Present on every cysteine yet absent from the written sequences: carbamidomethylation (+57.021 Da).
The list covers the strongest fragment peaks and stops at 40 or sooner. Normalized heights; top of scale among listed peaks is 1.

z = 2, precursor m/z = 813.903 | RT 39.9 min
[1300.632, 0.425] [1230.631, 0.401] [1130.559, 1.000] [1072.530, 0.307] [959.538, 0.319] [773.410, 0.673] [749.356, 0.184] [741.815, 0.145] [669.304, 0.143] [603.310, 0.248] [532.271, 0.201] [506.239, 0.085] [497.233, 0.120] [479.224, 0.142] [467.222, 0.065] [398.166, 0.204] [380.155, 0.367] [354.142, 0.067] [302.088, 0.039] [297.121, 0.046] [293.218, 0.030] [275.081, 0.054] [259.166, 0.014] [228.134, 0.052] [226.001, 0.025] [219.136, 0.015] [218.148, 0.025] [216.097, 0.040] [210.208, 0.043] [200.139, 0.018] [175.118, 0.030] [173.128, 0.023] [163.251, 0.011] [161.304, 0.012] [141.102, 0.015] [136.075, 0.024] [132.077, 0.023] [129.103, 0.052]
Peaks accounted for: 218.148 y2; 532.271 y5; 603.310 y6; 773.410 y8; 1130.559 y11; 297.121 b3; 398.166 b4; 497.233 b5; 129.103 y1-H2O; 200.139 y2-H2O; 380.155 b4-H2O; 479.224 b5-H2O; 216.097 int NT
Proposed sequence: [Gln->pyro-Glu]-QANTVEDIGLAGQEAK 0.90
PTMs: cyclisation to pyroglutamate on the N-terminus; Chemical formula: C68H111N19O27; Theoretical neutral mass: 1625.7897 Da; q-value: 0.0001; Order taken from the database: Q1-N3, E6-I8, G9-L10, G12-E14, A15-K16

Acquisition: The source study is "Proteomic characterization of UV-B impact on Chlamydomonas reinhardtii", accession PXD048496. Species: Chlamydomonas reinhardtii. The sample: material: cells, membrane-enriched pellet; treatment: control (UV-B blocked); time: 16 h; medium: High Salt Medium. Protease: trypsin. What were the spectra measured on? Q Exactive HF.